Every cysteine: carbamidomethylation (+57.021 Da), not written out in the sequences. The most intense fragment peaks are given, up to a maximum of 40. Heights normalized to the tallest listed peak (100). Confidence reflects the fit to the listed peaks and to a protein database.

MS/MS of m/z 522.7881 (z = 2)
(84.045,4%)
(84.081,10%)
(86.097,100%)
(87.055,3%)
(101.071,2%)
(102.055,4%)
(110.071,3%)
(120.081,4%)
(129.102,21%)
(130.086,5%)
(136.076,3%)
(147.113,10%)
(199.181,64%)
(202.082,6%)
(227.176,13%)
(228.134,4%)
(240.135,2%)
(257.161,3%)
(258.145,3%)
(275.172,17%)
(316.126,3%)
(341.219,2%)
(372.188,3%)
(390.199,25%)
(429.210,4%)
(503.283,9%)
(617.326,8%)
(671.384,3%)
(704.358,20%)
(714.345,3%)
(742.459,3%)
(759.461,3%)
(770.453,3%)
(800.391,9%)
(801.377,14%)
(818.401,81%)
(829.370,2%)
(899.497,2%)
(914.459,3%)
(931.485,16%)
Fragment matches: none made
Candidate peptides: none found
Neutral mass: 1043.562 Da

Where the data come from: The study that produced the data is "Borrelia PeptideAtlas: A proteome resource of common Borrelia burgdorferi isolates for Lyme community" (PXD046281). Sampled organism(s): Borreliella burgdorferi. Sample conditions: run type: fraction series; strain: B31-5A4; extract: total proteome, high pH reversed-phase fractionation; fraction: fraction 7.